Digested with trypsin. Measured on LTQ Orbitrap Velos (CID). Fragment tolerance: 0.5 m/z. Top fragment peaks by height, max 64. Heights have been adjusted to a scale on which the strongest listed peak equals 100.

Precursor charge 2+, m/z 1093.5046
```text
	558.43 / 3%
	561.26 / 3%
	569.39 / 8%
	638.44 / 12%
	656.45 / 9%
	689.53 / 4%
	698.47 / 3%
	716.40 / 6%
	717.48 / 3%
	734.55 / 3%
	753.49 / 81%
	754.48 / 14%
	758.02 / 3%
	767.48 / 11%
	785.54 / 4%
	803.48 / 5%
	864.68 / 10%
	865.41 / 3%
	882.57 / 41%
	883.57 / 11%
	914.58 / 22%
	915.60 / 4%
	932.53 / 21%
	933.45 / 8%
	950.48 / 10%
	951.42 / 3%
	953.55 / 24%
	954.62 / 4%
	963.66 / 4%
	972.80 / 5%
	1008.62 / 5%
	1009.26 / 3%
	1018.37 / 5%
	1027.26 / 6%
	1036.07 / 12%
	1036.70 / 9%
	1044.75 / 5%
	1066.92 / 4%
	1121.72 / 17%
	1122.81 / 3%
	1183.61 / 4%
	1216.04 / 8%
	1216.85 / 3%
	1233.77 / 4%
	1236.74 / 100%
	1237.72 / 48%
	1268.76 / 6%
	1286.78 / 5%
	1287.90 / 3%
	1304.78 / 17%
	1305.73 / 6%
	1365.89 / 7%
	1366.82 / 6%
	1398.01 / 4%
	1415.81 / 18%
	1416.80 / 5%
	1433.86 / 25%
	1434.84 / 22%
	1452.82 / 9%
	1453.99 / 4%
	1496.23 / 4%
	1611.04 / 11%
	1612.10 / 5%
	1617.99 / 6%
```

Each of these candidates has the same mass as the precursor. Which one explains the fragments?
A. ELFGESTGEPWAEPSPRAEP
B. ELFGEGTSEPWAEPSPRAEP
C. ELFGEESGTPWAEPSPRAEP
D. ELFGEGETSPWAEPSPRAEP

Final answer: B, ELFGEGTSEPWAEPSPRAEP. Matching b and y ions: 15 for A, 17 for B, 14 for C and 14 for D.

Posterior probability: 0.99
Assignments: 558.43: b(5)-H2O, 569.39: y(5), 638.44: y(6)-H2O, 656.45: y(6), 716.40: b(7)-H2O, 734.55: b(7), 753.49: y(7), 754.48: y(7) M+1, 803.48: b(8)-H2O, 882.57: y(8), 883.57: y(8) M+1, 932.53: b(9)-H2O, 933.45: b(9)-H2O M+1, 950.48: b(9), 951.42: b(9) M+1, 953.55: y(9), 954.62: y(9) M+1, 1036.07: b(19)^2+, 1121.72: y(10)-H2O, 1122.81: y(10)-H2O M+1, 1233.77: b(11), 1236.74: y(11), 1237.72: y(11) M+1, 1286.78: b(12)-H2O, 1287.90: b(12)-H2O M+1, 1304.78: b(12), 1305.73: b(12) M+1, 1365.89: y(12), 1366.82: y(12) M+1, 1415.81: b(13)-H2O, 1416.80: b(13)-H2O M+1, 1433.86: b(13), 1434.84: b(13) M+1, 1452.82: y(13), 1453.99: y(13) M+1, 1611.04: y(15), 1612.10: y(15) M+1